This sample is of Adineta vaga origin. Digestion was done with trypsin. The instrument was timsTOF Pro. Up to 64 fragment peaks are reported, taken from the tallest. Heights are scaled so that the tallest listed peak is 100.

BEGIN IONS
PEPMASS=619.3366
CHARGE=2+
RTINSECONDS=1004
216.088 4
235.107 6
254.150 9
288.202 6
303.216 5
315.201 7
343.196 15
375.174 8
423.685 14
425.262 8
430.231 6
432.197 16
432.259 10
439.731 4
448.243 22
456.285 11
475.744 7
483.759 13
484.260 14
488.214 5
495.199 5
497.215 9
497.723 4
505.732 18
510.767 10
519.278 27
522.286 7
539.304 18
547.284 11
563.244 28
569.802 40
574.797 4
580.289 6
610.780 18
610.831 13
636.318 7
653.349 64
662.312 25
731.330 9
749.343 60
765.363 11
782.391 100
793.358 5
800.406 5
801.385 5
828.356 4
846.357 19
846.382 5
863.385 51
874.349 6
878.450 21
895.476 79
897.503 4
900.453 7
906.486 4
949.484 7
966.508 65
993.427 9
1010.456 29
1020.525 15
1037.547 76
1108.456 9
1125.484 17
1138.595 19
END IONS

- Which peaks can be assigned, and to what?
    288.202 y2
  425.262 y3
  539.304 y4
  653.349 y5
  782.391 y6
  895.476 y7
  448.243 y7²⁺
  966.508 y8
  483.759 y8²⁺
  1037.547 y9
  519.278 y9²⁺
  1138.595 y10
  569.802 y10²⁺
  343.196 b4
  456.285 b5
  636.318 y5-NH3
  765.363 y6-NH3
  878.450 y7-NH3
  439.731 y7-NH3²⁺
  949.484 y8-NH3
  1020.525 y9-NH3
  510.767 y9-NH3²⁺
  254.150 b3-H2O
  315.201 a4
  484.260 y8²⁺ isotope

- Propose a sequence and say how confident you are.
  1. VTAALENNHLR (confident, 99%)

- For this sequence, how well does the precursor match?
  Calculated m/z 619.3360 implies an error of +0.9 ppm.

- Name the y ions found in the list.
  y2, y3, y4, y5, y6, y7, y8, y9 and y10.

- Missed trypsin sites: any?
  No.